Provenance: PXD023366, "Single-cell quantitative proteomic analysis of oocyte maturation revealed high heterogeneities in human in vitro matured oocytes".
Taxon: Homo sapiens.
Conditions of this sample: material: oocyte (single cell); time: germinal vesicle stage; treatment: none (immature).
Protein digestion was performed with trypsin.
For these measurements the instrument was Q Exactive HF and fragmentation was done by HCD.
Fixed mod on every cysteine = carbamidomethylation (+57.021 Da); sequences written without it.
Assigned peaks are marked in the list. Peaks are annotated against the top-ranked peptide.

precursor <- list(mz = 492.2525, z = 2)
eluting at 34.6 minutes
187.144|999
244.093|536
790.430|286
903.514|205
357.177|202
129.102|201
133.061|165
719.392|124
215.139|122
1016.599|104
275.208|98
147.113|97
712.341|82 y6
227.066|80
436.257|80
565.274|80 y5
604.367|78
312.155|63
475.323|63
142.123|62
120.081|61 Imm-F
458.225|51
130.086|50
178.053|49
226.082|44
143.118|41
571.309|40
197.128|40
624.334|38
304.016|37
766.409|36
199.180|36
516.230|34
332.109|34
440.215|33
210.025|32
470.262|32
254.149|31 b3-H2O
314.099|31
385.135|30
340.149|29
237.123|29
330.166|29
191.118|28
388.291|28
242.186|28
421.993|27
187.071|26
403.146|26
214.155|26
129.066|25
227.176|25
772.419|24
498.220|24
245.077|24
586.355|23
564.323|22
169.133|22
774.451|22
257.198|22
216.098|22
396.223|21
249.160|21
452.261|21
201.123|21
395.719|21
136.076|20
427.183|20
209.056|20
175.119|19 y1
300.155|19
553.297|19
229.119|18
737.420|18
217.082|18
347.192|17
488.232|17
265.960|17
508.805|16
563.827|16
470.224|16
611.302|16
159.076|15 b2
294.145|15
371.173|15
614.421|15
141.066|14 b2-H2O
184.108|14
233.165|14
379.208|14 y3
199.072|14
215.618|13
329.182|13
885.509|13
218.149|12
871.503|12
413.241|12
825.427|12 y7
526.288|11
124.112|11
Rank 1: GTLFGEGFR
Confidence: 0.70
Precursor neutral mass: 982.490 Da